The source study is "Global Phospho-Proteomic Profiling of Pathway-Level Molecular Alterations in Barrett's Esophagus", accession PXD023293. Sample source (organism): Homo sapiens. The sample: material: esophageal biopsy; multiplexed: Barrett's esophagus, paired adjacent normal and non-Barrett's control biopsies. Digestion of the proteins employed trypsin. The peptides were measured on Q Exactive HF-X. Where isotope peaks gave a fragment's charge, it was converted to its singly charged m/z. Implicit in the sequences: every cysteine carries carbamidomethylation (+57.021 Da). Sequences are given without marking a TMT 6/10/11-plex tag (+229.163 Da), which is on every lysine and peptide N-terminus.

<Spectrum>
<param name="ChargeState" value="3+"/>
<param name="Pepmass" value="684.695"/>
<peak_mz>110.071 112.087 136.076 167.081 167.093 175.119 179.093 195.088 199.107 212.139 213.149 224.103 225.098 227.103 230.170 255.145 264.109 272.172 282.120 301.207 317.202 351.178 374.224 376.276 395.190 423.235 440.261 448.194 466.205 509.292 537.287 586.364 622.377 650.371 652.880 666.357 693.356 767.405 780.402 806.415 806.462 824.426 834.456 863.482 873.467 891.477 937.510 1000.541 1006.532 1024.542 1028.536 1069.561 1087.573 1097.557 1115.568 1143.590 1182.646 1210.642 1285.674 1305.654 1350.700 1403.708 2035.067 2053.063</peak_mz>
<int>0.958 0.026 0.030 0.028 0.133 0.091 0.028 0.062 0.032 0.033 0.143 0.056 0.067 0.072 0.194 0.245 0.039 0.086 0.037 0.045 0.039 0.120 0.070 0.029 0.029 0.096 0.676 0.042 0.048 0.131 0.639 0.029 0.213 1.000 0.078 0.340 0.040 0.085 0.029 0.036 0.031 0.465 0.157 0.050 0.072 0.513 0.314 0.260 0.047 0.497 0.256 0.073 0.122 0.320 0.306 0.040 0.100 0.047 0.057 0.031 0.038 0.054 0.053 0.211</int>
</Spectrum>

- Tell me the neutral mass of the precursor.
  2051.063 Da. Working: subtract the proton mass 1.00728 from the m/z, then multiply by 3.

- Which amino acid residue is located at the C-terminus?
  R, that is, arginine.

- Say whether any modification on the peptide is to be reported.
  No, none.

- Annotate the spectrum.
  175.119: y1
272.172: y2
440.261: y4
666.357: y6
767.405: y7
824.426: y8
937.510: y9
1024.542: y10
1305.654: y13
317.202: b1
374.224: b2
537.287: b3
650.371: b4
834.456: b6
891.477: b7
1028.536: b8
1115.568: b9
1285.674: b11
255.145: y2-NH3
423.235: y4-NH3
806.415: y8-H2O
1006.532: y10-H2O
1143.590: y11-H2O
873.467: b7-H2O
1097.557: b9-H2O
1210.642: b10-H2O
509.292: a3
622.377: a4
806.462: a6
863.482: a7
1000.541: a8
1087.573: a9
167.093: internal-GH-CO
195.088: internal-GH
199.107: internal-TP
225.098: internal-HS
227.103: internal-PE
264.109: internal-SGH-H2O
282.120: internal-SGH
395.190: internal-PEPA
466.205: internal-PSGHS
110.071: imm(H)
112.087: imm(R-NH3)
136.076: imm(Y)
230.170: intact tag

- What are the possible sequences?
  1) SGYIPSGHSLGTPEPAPR [very strong]